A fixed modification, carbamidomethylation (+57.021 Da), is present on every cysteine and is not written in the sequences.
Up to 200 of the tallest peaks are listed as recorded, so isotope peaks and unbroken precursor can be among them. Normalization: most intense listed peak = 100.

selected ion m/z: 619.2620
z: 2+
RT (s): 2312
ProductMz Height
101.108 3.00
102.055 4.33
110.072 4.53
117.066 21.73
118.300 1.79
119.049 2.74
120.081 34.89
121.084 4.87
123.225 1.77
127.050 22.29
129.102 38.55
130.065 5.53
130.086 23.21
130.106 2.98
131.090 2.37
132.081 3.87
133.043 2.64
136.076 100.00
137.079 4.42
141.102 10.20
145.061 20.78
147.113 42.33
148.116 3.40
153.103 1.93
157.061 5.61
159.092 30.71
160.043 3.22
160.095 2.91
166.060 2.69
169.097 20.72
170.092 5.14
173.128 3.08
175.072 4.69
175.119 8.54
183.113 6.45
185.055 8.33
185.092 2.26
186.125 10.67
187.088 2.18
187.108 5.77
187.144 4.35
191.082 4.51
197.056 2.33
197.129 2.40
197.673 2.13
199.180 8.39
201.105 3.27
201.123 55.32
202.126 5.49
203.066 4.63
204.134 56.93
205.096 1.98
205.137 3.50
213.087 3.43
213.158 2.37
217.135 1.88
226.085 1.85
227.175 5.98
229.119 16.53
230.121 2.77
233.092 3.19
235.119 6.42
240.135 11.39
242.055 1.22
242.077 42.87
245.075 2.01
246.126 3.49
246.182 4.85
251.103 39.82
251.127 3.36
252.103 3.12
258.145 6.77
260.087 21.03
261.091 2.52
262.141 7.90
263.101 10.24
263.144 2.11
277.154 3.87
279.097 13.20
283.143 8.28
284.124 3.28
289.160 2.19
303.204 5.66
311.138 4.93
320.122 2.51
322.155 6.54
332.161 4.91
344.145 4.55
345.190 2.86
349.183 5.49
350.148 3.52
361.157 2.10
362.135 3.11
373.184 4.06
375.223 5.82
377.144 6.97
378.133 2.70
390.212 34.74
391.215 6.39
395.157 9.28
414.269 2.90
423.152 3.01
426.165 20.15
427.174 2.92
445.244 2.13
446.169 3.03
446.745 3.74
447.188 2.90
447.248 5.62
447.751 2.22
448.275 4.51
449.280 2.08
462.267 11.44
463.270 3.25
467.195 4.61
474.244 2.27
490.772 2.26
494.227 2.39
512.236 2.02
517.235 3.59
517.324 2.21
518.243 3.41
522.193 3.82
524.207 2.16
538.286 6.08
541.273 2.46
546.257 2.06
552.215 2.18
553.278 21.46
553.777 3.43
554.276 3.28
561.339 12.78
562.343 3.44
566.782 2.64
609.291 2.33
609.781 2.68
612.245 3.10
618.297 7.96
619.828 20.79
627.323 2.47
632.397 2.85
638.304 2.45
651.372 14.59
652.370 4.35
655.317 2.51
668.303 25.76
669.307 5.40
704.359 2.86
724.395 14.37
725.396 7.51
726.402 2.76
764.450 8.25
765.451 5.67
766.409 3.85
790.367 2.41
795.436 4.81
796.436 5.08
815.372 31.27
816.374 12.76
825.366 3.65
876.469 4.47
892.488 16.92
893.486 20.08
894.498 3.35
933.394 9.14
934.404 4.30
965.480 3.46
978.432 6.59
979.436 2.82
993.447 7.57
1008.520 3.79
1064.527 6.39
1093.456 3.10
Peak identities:
- 101.108: K immonium
- 117.066: a2
- 120.081: F immonium
- 121.084: F immonium 13C
- 127.050: b2-H2O
- 129.102: y1-H2O
- 130.086: y1-NH3
- 130.106: y1-H2O 13C
- 131.090: y1-NH3 13C
- 136.076: Y immonium
- 137.079: Y immonium 13C
- 145.061: b2
- 147.113: y1
- 148.116: y1 13C
- 159.092: W immonium
- 160.095: W immonium 13C
- 175.072: int SD-CO
- 185.055: int SD-H2O
- 186.125: y2-H2O
- 187.108: y2-NH3
- 203.066: int SD
- 204.134: y2
- 205.137: y2 13C
- 242.077: b3-H2O
- 251.103: int DY-CO
- 252.103: int DY-CO 13C
- 260.087: b3
- 261.091: b3 13C
- 263.101: int FD
- 279.097: int DY
- 283.143: int YF-CO
- 311.138: int YF
- 322.155: int YW-CO
- 350.148: int YW
- 373.184: y3-NH3
- 390.212: y3
- 391.215: y3 13C
- 395.157: a4
- 423.152: b4
- 426.165: int DYF
- 553.278: y4
- 554.276: y4 13C
- 612.245: int FDYW
- 668.303: y5
- 669.307: y5 13C
- 815.372: y6
- 816.374: y6 13C
- 978.432: y7
- 979.436: y7 13C
- 1093.456: y8
Proposed peptide: GSDYFDYWGK
Match probability: 99%
Modifications: none | Matched intensity: 55% | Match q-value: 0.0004 | Protein match: LOW QUALITY PROTEIN: uncharacterized protein (LOC106601675, A0ABM3EK03) | Position in protein: 117-126 | Observed mass: 1236.509 Da | Stretches of unproven order: G1-S2

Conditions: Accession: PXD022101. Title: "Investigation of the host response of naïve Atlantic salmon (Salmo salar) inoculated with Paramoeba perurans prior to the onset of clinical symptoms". The material is from Salmo salar. The sample: material: blood serum. The sample was digested using trypsin. How were the spectra acquired? On Q Exactive, using HCD.